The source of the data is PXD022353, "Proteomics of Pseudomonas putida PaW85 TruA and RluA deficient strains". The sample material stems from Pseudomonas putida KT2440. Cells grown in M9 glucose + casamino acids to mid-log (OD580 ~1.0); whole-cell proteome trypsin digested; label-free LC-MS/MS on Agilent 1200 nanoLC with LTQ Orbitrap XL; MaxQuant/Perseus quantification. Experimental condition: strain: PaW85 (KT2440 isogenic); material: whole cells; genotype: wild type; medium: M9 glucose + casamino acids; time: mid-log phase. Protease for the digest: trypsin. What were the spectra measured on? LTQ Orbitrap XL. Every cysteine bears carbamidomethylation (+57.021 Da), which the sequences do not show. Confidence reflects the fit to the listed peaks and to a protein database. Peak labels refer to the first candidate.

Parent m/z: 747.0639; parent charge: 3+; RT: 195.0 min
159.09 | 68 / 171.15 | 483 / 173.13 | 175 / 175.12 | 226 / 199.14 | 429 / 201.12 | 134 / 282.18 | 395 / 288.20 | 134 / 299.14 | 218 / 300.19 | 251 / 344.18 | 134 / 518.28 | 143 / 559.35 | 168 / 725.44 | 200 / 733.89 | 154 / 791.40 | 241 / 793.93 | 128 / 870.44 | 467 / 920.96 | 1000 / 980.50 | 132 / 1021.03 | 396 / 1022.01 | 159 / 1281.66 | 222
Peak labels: a2 171.15, internal-VT-CO 173.13, y1 175.12, b2 199.14, internal-VT 201.12, b3-H2O 282.18, y2 288.20, b3 300.19, y5 559.35, y14++ 733.89, y15++ 791.40, y17++ 870.44, y18++ 920.96, y20++ 1021.03, y12 1281.66
Best hit: VVTVTGTN[+0.9840]GKGSTCAFVASLLR
Estimated confidence: 0.90
Lower-ranked matches: none
PTMs: deamidation on N8; Molecular formula: C96H163N27O32S; Backbone bonds with an ion: 10 of 21; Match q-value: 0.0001; Protein: Dihydrofolate synthase/folylpolyglutamate synthase (folC, Q88LD8); Position in protein: 45-66; Taxon: Pseudomonas putida; Observed mass: 2238.170 Da